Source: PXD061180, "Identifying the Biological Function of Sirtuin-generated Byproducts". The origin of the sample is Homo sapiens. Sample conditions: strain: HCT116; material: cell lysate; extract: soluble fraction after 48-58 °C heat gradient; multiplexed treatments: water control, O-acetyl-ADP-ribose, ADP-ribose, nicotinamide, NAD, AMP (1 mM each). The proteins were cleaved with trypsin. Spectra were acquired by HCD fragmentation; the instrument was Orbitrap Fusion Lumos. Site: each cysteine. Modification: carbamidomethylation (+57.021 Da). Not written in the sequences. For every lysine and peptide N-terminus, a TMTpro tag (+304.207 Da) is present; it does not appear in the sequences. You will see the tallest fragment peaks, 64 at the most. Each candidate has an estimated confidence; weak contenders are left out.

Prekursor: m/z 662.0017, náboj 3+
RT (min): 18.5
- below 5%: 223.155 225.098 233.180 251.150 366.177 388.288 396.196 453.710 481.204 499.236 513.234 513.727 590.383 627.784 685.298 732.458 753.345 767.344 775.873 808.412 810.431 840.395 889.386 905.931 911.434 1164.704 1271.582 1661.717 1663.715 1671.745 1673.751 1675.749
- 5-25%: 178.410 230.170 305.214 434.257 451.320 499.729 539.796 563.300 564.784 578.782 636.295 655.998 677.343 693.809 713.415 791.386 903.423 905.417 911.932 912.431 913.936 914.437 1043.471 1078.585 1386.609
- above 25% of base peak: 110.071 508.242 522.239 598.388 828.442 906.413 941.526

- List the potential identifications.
  EENNDHLDDFK
Probability correct: 0.99

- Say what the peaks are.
  451.320 -> y1; 598.388 -> y2; 713.415 -> y3; 828.442 -> y4; 941.526 -> y5; 1078.585 -> y6; 539.796 -> y6^2; 775.873 -> y10^2; 434.257 -> b1; 563.300 -> b2; 677.343 -> b3; 791.386 -> b4; 906.413 -> b5; 1043.471 -> b6; 522.239 -> b6^2; 578.782 -> b7^2; 1271.582 -> b8; 636.295 -> b8^2; 1386.609 -> b9; 693.809 -> b9^2; 767.344 -> b10^2; 810.431 -> y4-H2O; 889.386 -> b5-NH3; 513.234 -> b6-H2O^2; 513.727 -> b6-NH3^2; 627.784 -> b8-NH3^2; 685.298 -> b9-NH3^2; 655.998 -> parent-H2O^3; 223.155 -> internal HL-CO; 251.150 -> internal HL; 366.177 -> internal DHL; 481.204 -> internal DHLD; 110.071 -> Imm-H; 305.214 -> whole tag

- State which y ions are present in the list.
  y1, y2, y3, y4, y5, y6 and y10.

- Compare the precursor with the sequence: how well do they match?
  Theoretical m/z = 662.0016, thus error = +0.1 ppm.

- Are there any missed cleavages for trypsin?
  Count: 0.